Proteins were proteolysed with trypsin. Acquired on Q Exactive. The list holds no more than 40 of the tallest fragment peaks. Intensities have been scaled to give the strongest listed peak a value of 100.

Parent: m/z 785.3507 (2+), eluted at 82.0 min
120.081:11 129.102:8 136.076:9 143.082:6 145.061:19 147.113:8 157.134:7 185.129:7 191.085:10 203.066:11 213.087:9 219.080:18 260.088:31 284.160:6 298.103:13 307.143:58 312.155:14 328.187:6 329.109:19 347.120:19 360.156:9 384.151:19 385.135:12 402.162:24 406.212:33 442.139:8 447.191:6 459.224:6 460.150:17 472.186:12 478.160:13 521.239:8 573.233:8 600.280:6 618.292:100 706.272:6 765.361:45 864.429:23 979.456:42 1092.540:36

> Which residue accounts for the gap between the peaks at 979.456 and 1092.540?
Gap: 113.084 | Match: leucine or isoleucine (L/I) | Residue mass: 113.084

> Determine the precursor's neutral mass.
A neutral mass of 1568.687 Da follows from (m/z − 1.00728) × 2.

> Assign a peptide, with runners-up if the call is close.
SGDSMLDVFPDVC(cam)K (0.99)

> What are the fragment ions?
147.113 [y1], 307.143 [y2], 406.212 [y3], 521.239 [y4], 618.292 [y5], 765.361 [y6], 864.429 [y7], 979.456 [y8], 1092.540 [y9], 145.061 [b2], 260.088 [b3], 347.120 [b4], 478.160 [b5], 706.272 [b7], 129.102 [y1-H2O], 600.280 [y5-H2O], 329.109 [b4-H2O], 460.150 [b5-H2O], 573.233 [b6-H2O], 191.085 [internal SM-CO], 203.066 [internal DS], 213.087 [internal PD], 219.080 [internal SM], 312.155 [internal PDV], 328.187 [internal LDV], 360.156 [internal MLD], 447.191 [internal DSML], 459.224 [internal MLDV], 472.186 [internal PDVC(cam)], 120.081 [F immonium]

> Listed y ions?
y1, y2, y3, y4, y5, y6, y7, y8 and y9.